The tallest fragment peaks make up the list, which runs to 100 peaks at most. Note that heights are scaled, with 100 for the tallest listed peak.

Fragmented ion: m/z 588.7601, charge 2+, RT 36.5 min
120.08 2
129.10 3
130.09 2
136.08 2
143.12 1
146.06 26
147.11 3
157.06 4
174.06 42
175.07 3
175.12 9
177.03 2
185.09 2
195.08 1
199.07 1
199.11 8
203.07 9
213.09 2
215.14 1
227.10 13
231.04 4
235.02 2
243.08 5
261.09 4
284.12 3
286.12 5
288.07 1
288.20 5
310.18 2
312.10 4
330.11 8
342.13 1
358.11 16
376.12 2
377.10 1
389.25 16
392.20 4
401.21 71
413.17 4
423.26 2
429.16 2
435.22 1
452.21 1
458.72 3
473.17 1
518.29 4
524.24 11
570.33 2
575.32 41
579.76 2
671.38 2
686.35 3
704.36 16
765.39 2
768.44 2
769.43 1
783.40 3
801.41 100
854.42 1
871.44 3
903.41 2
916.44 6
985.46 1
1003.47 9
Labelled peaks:
  175.12 y1 +R
  288.20 y2 +L
  389.25 y3 +T
  518.29 y4 +E
  575.32 y5 +G
  704.36 y6 +E
  801.41 y7 +P
  401.21 y7²⁺
  916.44 y8 +D
  458.72 y8²⁺
  1003.47 y9 +S
  174.06 b1 +[+42.0106]-M
  261.09 b2 +S
  376.12 b3 +D
  473.17 b4 +P
  686.35 y6-H2O
  783.40 y7-H2O
  392.20 y7-H2O²⁺
  985.46 y9-H2O
  243.08 b2-H2O
  358.11 b3-H2O
  146.06 a1
  579.76 precursor-H2O²⁺
  175.07 internal SD-CO
  185.09 internal DP-CO
  199.11 internal PE-CO
  203.07 internal SD
  213.09 internal DP
  215.14 internal TL
  227.10 internal PE
  284.12 internal PEG
  342.13 internal DPE
  413.17 internal PEGE
  429.16 internal SDPE
Hits:
1. [+42.0106]-MSDPEGETLR (probable)
Elemental formula: C47H77N13O20S; Calculated monoisotopic mass: 1175.5129 Da; Bonds covered: 9 of 9; Protein match: Outer dynein arm-docking complex subunit 4 (ODAD4, Q96NG3); Neutral mass: 1175.506 Da; Stretches of unproven order: none

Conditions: The sample originates from Homo sapiens. Protease used: trypsin. The spectra were recorded with HCD fragmentation.